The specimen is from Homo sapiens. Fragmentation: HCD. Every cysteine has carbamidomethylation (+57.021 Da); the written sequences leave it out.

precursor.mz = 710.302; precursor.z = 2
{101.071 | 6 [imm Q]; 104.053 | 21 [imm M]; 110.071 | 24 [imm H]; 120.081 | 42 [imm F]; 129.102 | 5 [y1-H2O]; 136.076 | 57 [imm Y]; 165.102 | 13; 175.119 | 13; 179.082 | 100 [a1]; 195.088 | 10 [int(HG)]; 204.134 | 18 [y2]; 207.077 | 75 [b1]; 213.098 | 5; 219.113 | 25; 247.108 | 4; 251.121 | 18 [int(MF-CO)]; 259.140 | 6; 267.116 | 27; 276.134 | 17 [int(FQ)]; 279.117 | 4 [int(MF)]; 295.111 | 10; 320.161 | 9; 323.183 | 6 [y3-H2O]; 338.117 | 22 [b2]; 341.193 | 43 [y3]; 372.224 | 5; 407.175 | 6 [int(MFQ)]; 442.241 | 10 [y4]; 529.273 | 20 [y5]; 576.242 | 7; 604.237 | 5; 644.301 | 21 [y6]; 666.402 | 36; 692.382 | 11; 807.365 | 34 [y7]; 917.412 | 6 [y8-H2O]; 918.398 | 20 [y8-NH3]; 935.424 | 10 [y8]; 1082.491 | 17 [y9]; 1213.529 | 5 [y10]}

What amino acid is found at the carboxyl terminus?
K (lysine).

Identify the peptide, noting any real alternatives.
(+43.01)-YMFQYDSTHGK
Conf.: 0.99
Alternatives: nothing close

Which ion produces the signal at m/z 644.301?
m/z 644.301 is identified as y6, representing the last 6 residues (DSTHGK), charge 1+.

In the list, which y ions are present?
y2, y3, y4, y5, y6, y7, y8, y9 and y10.

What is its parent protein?
Glyceraldehyde-3-phosphate dehydrogenase (GAPDH, P04406), residues 45 to 55.